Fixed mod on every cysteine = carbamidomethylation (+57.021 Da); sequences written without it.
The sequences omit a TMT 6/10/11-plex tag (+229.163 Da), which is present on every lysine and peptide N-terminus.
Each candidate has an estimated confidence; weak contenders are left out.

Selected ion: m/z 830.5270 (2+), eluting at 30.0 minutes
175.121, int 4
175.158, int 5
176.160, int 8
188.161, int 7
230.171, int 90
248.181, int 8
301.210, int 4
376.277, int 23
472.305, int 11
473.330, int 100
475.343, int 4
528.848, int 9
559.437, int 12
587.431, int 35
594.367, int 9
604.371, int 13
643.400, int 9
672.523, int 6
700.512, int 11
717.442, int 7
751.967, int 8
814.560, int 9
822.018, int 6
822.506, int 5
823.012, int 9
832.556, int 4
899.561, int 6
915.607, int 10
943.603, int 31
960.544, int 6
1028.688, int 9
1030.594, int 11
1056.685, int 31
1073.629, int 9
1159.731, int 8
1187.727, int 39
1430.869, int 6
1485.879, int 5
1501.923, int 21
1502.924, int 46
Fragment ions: 473.33 -> y2, 230.17 -> cleaved tag, 1187.73 -> b6, 587.43 -> b1, 1056.69 -> b5, 943.60 -> b4, 376.28 -> y1, 604.37 -> y3, 559.44 -> a1, 472.31 -> b4²⁺, 700.51 -> b2, 915.61 -> a4, 528.85 -> b5²⁺, 594.37 -> b6²⁺, 1073.63 -> y7, 814.56 -> b3, 1028.69 -> a5, 1159.73 -> a6, 672.52 -> a2, 960.54 -> y6, 822.02 -> prec-NH3²⁺
Proposed sequence: KINELMPK
Match probability: 99%
Modified residues: only the fixed ones; Molecular formula: C67[13C]12H137N14[15N]3O18S; Mass error: +2.0 ppm; Explained intensity: 73%; Backbone bonds with an ion: 7 of 7; Protein's organism: Homo sapiens; Order not fixed by the main ion series: none

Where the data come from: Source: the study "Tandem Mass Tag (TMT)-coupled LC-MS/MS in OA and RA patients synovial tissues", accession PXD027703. Taxonomy: Homo sapiens. Recorded for this sample: run type: fraction series; material: synovial tissue; mixed groups: rheumatoid arthritis pools and osteoarthritis pools; extract: high pH reversed-phase peptide fraction. The digesting enzyme was trypsin. Fragmentation by HCD; spectra measured on Q Exactive.